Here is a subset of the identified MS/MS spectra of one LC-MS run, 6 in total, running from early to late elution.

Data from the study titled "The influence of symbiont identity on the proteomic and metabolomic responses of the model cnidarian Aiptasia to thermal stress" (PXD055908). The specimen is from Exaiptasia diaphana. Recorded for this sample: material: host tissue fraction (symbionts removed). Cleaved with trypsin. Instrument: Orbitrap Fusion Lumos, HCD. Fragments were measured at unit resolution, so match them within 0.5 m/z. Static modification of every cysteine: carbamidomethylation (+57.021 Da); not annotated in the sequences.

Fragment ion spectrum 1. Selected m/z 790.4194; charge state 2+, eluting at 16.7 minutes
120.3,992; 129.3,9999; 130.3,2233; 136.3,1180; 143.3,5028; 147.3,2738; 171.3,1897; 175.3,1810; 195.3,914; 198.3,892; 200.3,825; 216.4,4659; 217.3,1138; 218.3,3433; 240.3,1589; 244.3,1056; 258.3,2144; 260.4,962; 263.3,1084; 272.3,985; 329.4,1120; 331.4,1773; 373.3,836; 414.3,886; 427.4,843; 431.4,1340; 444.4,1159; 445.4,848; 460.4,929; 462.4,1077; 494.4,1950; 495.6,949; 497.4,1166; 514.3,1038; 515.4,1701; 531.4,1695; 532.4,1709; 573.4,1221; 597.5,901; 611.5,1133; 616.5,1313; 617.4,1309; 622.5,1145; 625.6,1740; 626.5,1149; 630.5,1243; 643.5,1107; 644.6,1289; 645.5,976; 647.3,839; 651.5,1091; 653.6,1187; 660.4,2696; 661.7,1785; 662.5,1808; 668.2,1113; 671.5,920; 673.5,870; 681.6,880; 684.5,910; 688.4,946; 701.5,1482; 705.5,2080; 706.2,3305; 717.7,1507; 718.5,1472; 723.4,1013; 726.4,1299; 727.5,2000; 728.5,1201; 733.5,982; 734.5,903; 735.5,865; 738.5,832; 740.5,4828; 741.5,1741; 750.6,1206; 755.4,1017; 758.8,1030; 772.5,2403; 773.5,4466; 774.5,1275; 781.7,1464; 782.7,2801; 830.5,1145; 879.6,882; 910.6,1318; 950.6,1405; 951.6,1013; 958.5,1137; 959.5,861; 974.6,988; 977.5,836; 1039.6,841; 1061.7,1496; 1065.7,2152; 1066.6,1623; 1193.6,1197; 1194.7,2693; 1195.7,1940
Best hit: GISKEDAEQKYIAK (confidence 99%)
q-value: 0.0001
From protein: ACB domain-containing protein (A0A913WRU8)
Protein positions: 63-76
Protein's organism: Exaiptasia diaphana
Measured neutral mass: 1578.824 Da
Assignments:
ion	m/z
y1-H2O	129.3
imm(Y)	136.3
a2	143.3
y1	147.3
b2	171.3
y2	218.3
b3-H2O	240.3
b3	258.3
y3	331.4
y4	494.4
b5-H2O	497.4
b5	515.4
y5	622.5
b6	630.5
b7-NH3	684.5
b7	701.5
y12^2	705.5
y6-NH3	733.5
y6	750.6
p-H2O^2	781.7
b8	830.5
y7	879.6
y8	950.6
y8 13C	951.6
b9	958.5
b9 13C	959.5
y9	1065.7
y9 13C	1066.6
y10	1194.7
y10 13C	1195.7

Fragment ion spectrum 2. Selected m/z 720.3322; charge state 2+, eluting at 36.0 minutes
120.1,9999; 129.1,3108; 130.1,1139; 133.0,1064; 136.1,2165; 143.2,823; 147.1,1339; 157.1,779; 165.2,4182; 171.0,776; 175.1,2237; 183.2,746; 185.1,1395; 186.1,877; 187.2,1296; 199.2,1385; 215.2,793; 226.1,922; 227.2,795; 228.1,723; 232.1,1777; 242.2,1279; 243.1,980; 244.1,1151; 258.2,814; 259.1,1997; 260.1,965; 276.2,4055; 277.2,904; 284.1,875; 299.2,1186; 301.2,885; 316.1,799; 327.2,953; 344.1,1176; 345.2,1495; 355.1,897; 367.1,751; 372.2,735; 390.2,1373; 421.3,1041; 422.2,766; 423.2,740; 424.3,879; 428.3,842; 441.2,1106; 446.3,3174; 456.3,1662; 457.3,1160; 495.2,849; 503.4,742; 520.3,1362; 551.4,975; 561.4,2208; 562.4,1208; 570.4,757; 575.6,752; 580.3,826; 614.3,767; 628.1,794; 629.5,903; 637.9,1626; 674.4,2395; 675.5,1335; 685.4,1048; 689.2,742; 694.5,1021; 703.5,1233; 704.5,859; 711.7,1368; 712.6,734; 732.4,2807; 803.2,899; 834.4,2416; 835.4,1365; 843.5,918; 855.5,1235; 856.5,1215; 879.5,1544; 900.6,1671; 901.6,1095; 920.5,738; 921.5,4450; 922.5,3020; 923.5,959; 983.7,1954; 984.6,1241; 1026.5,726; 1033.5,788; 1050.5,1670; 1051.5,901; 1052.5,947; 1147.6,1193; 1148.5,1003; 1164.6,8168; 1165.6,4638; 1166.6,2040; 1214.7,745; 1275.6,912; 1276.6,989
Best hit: FQNESCLDTLGR (confidence 99%)
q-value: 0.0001
From protein: Dynactin subunit 3 (A0A913Y725)
Protein positions: 33-44
Protein's organism: Exaiptasia diaphana
Measured neutral mass: 1438.650 Da
Assignments:
ion	m/z
y1-H2O	157.1
y1	175.1
y2-NH3	215.2
y2	232.1
b2-H2O	258.2
b2-NH3	259.1
b2	276.2
y3	345.2
b3-H2O	372.2
b3	390.2
y4-H2O	428.3
y4	446.3
y5	561.4
y6	674.4
y6 13C	675.5
y7	834.4
y7 13C	835.4
b7	879.5
y8	921.5
y8 13C	922.5
y9-NH3	1033.5
y9	1050.5
y9 13C	1051.5
y10-NH3	1147.6
y10-NH3 13C	1148.5
y10	1164.6
y10 13C	1165.6
y11-NH3	1275.6

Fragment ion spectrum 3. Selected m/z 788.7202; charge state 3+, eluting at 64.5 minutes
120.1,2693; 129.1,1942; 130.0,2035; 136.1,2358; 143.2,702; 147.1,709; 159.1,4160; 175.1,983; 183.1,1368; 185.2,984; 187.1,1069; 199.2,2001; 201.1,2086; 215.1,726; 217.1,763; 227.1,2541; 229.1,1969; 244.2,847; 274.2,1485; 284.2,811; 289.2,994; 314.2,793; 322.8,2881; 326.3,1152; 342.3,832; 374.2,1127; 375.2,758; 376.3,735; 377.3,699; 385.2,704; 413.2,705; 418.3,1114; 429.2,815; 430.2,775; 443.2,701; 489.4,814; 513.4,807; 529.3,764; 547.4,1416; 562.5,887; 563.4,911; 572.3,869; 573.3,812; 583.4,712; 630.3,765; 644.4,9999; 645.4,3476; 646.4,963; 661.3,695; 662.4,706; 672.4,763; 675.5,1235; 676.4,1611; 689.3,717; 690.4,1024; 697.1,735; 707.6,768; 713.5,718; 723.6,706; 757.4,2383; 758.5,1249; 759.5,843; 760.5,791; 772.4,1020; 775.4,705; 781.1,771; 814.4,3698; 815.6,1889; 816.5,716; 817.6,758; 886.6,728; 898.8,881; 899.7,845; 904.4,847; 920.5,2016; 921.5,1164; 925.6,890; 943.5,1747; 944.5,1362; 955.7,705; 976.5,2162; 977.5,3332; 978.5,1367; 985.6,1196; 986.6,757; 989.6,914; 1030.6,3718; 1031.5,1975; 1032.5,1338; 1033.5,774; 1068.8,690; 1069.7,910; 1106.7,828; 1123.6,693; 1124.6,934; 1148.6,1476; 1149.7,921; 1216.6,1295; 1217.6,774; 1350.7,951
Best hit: IDPLDKGFVYWSEGLPEEGGR (confidence 99%)
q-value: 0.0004
From protein: Uncharacterized protein (A0A913XT98)
Protein positions: 32-52
Protein's organism: Exaiptasia diaphana
Measured neutral mass: 2363.139 Da
Assignments:
ion	m/z
imm(F)	120.1
imm(Y)	136.1
imm(W)	159.1
y1	175.1
a2	201.1
y2-NH3	215.1
b2	229.1
y5^2	274.2
y3	289.2
y6^2	322.8
b3	326.3
y4	418.3
y5-H2O	529.3
y5	547.4
y6	644.4
y6 13C	645.4
y12^2	690.4
y7	757.4
y7 13C	758.5
y8	814.4
y8 13C	815.6
b8	886.6
y9	943.5
b9	985.6
b9 13C	986.6
y10	1030.6
y10 13C	1031.5
y19^2	1068.8
b10	1148.6
b10 13C	1149.7
y11	1216.6
y11 13C	1217.6

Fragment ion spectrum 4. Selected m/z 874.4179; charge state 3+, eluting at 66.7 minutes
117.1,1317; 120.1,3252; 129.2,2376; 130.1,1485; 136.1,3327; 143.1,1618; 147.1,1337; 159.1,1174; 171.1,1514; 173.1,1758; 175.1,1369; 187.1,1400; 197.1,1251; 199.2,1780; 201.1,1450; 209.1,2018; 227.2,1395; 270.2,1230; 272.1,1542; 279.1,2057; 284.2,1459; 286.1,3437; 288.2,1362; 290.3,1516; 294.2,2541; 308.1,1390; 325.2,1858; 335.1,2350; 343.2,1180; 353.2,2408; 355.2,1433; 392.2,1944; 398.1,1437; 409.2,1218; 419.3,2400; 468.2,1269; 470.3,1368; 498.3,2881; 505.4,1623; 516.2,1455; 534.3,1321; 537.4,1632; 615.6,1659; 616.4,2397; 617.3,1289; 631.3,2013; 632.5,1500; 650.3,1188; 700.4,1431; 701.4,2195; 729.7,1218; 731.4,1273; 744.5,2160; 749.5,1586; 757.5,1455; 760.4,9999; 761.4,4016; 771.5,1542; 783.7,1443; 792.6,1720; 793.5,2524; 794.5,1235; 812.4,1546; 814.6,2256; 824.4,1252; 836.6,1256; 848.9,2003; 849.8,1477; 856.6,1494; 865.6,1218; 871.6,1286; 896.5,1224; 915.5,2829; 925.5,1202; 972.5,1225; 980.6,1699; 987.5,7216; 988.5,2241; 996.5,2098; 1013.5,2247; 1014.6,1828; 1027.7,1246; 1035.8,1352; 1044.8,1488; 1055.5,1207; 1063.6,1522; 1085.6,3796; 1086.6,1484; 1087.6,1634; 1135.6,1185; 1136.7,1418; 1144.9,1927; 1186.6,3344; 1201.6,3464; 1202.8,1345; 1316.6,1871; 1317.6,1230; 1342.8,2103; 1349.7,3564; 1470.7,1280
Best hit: EPGSYDYIIINDDLNQAYKDFK (confidence 99%)
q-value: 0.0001
Measured neutral mass: 2620.232 Da
Assignments:
ion	m/z
imm(F)	120.1
imm(Y)	136.1
y1	147.1
a2	199.2
b2-H2O	209.1
b2	227.2
b3	284.2
y2	294.2
b4-H2O	353.2
y3-NH3	392.2
y3	409.2
b5-H2O	516.2
b5	534.3
y4	537.4
y5	700.4
y6	771.5
y13^2	792.6
b7	812.4
y14^2	848.9
b8	925.5
y8	1013.5
y8 13C	1014.6
y17^2	1044.8
y12	1470.7

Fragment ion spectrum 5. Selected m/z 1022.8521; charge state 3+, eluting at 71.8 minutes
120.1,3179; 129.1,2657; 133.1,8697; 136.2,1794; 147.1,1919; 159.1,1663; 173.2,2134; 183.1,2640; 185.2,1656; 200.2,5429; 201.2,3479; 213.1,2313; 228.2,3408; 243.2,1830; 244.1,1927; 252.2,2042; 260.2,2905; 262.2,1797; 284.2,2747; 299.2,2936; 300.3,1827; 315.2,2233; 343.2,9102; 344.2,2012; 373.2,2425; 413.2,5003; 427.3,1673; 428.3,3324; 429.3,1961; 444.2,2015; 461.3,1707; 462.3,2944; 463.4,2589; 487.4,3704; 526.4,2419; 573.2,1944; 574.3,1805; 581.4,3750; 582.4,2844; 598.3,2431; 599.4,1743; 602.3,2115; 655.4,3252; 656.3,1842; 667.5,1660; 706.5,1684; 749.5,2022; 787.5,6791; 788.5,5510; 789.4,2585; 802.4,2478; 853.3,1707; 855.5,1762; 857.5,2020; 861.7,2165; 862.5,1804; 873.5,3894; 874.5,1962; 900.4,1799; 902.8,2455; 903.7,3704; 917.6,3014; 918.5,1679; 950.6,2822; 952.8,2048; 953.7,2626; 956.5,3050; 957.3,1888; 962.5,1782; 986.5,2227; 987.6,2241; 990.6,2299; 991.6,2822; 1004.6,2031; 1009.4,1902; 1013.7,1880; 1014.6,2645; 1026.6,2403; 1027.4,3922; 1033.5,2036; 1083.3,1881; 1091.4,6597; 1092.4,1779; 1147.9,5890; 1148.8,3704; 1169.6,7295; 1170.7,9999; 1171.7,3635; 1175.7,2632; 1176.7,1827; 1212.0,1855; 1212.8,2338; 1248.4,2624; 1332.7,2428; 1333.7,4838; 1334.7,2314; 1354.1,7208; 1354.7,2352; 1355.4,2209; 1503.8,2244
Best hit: VTCPDAELEFAIQQSTTGKQLFDQVIK (confidence 99%)
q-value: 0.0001
From protein: FERM domain-containing protein (A0A913X903)
Protein positions: 9-35
Protein's organism: Exaiptasia diaphana
Measured neutral mass: 3065.534 Da
Assignments:
ion	m/z
imm(F)	120.1
y1-H2O	129.1
y1	147.1
a2	173.2
b2-H2O	183.1
y2-NH3	243.2
y2	260.2
b3-H2O	343.2
y4	487.4
b5	573.2
y5	602.3
y6	749.5
y16^2	917.6
y25^3	956.5
y8	990.6
y18^2	1026.6
y19^2	1091.4
y20^2	1147.9
y10	1175.7
y10 13C	1176.7
y21^2	1212.0
y24^2	1354.1
b24^2	1354.7

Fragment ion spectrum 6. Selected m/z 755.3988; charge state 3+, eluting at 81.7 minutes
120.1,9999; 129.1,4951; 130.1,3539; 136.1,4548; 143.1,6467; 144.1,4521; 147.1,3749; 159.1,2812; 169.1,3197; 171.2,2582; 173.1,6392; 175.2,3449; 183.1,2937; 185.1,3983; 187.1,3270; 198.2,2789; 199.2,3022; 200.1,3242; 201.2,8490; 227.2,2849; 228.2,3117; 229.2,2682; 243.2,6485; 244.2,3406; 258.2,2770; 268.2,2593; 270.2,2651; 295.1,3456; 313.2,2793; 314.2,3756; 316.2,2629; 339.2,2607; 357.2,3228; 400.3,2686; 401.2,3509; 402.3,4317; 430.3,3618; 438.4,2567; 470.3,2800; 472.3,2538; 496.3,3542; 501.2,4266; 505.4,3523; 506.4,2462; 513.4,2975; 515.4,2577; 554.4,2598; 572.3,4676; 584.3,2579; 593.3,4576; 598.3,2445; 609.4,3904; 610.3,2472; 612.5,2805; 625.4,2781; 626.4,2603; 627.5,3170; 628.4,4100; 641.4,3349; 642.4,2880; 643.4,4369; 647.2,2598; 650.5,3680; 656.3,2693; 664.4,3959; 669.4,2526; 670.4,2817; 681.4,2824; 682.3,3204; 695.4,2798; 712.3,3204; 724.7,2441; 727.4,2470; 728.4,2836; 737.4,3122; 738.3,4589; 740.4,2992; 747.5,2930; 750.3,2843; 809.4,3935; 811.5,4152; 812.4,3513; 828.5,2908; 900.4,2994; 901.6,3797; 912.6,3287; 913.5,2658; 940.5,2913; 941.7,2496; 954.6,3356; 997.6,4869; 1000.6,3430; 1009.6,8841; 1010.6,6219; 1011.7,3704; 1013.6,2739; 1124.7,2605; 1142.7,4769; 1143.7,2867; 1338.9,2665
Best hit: SILAQLSNIAEDPTFAGEFIK (confidence 99%)
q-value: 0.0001
From protein: ELMO domain-containing protein (A0A913XVP0)
Protein positions: 99-119
Protein's organism: Exaiptasia diaphana
Measured neutral mass: 2263.175 Da
Assignments:
ion	m/z
imm(F)	120.1
y1-H2O	129.1
y1	147.1
a2	173.1
b2-H2O	183.1
b2	201.2
b3	314.2
b5	513.4
y5	593.3
y11^2	627.5
b12^2	628.4
y6	664.4
b7-H2O	695.4
b14^2	727.4
b8-H2O	809.4
y7	811.5
y8	912.6
b9 or y17^2	940.5
y9	1009.6
y9 13C	1010.6
y10	1124.7